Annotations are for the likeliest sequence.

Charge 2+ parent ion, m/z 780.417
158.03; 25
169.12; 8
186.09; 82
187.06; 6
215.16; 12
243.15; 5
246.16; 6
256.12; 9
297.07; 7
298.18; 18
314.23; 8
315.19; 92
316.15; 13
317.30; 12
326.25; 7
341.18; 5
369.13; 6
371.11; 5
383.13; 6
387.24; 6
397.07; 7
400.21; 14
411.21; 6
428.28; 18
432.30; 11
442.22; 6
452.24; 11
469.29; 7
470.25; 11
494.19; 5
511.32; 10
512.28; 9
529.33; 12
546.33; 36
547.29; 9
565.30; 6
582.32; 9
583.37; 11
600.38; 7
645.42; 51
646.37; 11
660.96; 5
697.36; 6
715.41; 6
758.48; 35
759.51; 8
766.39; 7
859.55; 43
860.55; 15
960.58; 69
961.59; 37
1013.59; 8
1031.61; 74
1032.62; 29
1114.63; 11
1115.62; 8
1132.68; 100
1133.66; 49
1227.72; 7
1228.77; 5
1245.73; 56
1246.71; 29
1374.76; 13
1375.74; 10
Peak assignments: 158.03 -> a2+, 169.12 -> b2-NH3+, 186.09 -> b2+, 246.16 -> y2+, 297.07 -> b3-H2O+, 298.18 -> b3-NH3+, 315.19 -> b3+, 317.30 -> y3+, 400.21 -> a4+, 411.21 -> b4-NH3+, 428.28 -> b4+, 432.30 -> y4+, 511.32 -> b5-H2O+, 529.33 -> b5+, 546.33 -> y5+, 547.29 -> y5+ M+1, 582.32 -> b6-H2O+, 583.37 -> b6-NH3+, 600.38 -> b6+, 645.42 -> y6+, 646.37 -> y6+ M+1, 758.48 -> y7+, 759.51 -> y7+ M+1, 859.55 -> y8+, 860.55 -> y8+ M+1, 960.58 -> y9+, 961.59 -> y9+ M+1, 1013.59 -> y10-H2O+, 1031.61 -> y10+, 1032.62 -> y10+ M+1, 1114.63 -> y11-H2O+, 1132.68 -> y11+, 1133.66 -> y11+ M+1, 1227.72 -> y12-H2O+, 1245.73 -> y12+, 1246.71 -> y12+ M+1, 1374.76 -> y13+, 1375.74 -> y13+ M+1
ID: NAELTATTIVNDAVK
Probability correct: 99%
Next best: -
Modifications: none; Share of listed intensity explained: 85%

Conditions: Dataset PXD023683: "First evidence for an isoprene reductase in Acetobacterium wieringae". Experimental condition: organism: enrichment culture (Acetobacterium wieringae and Comamonas sp.); material: cells; medium: H2/bicarbonate minimal medium; treatment: isoprene; time: 10 days. The enzyme used for digestion was trypsin. Instrument: Orbitrap Fusion Lumos (fragmentation by HCD). Fragment masses are of low resolution, good to about 0.5 m/z.